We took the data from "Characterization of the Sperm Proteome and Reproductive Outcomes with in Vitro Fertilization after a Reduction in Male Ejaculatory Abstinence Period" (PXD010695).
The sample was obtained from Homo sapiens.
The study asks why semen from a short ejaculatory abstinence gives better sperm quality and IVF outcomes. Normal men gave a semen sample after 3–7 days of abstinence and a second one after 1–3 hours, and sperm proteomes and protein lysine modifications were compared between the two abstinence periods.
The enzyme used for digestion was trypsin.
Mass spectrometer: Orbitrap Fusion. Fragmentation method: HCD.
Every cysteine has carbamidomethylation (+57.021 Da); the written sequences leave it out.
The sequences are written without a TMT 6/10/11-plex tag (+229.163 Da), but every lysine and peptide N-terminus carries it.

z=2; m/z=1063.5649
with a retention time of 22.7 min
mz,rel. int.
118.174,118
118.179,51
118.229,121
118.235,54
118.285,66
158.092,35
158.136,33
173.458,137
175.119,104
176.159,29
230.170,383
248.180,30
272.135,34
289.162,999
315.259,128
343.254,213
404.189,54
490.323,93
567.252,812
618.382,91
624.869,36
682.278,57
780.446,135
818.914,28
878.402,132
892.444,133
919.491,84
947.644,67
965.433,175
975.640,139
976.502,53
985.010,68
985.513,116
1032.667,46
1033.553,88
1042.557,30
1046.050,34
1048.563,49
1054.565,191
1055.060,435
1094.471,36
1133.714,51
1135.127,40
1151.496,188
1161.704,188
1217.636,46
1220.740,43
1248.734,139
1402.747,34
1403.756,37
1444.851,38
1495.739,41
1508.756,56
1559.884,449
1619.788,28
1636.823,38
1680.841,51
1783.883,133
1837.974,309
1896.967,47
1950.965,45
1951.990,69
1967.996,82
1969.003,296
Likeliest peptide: IFQKGESPVDYDGGR (confidence 99%)
Modifications: only the fixed ones | Precursor error: -2.7 ppm | Share of listed intensity explained: 77% | Bonds covered: 12 of 14 | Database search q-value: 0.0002 | Protein match: Protein disulfide-isomerase A6 (PDIA6, Q15084) | Residues: 242-256 | Organism: Homo sapiens | Observed mass: 2125.115 Da | Residues the ladder does not order: P8-V9
Matched peaks: y1-NH3+ at 158.092, y1+ at 175.119, cleaved tag at 230.170, y3-NH3+ at 272.135, y3+ at 289.162, a1+ at 315.259, b1+ at 343.254, y4+ at 404.189, b2+ at 490.323, y5+ at 567.252, b3+ at 618.382, b7++ at 624.869, y6+ at 682.278, b10++ at 780.446, y13++ at 818.914, y8+ at 878.402, y14++ at 892.444, b12++ at 919.491, a4+ at 947.644, y9+ at 965.433, b4+ at 975.640, b5+ at 1032.667, parent-H2O++ at 1054.565, parent-NH3++ at 1055.060, y10+ at 1094.471, a6+ at 1133.714, y11+ at 1151.496, b6+ at 1161.704, a7+ at 1220.740, b7+ at 1248.734, b9+ at 1444.851, y12+ at 1508.756, b10+ at 1559.884, y13-NH3+ at 1619.788, y13+ at 1636.823, y14+ at 1783.883, b12+ at 1837.974